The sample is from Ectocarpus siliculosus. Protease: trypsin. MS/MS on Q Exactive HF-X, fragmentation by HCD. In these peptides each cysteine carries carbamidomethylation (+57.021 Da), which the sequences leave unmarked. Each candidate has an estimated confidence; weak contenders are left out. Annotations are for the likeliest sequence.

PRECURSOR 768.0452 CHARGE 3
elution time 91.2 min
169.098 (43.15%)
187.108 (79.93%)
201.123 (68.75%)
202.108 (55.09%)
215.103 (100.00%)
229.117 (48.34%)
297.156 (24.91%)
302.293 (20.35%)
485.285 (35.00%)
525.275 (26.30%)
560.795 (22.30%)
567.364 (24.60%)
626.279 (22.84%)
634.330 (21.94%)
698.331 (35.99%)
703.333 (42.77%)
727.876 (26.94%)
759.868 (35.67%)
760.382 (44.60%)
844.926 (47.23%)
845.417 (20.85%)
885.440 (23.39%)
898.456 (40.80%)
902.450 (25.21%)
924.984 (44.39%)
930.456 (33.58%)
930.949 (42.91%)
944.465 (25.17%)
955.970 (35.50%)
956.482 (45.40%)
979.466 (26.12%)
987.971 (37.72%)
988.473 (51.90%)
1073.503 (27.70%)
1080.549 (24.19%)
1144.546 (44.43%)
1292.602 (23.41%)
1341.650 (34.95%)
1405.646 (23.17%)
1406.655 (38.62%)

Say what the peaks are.
187.11 (a2); 215.10 (b2); 634.33 (y5-CH4SO); 698.33 (y5); 703.33 (y11 2+); 727.88 (y12-CH4SO 2+); 759.87 (y12 2+); 844.93 (y14 2+); 898.46 (y16-CH4SO 2+); 930.46 (y16 2+); 930.95 (y16 2+ 13C); 944.47 (y7); 955.97 (y17-CH4SO 2+); 979.47 (y17-NH3 2+); 987.97 (y17 2+); 988.47 (y17 2+ 13C); 1073.50 (y8); 1080.55 (y9-CH4SO); 1144.55 (y9); 1341.65 (y11-CH4SO); 1405.65 (y11); 1406.66 (y11 13C)

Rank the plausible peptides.
VDLDGNGLINFAEFVTM[Oxidation]M[Oxidation]RK
P(correct): 0.99
Runners-up: n/a

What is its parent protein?
Calmodulin (Esi_0019_0013, D8LH46), residues 63 to 82.

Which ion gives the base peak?
Identity of m/z 215.103: b2 - the first 2 residues (VD), charge 1+.

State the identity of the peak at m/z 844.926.
Ion y14 2+ is the peak at m/z 844.926: the last 14 residues (GLINFAEFVTMMRK), charge 2+.

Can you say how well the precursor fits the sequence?
The calculated m/z is 768.0451, so the error is +0.2 ppm.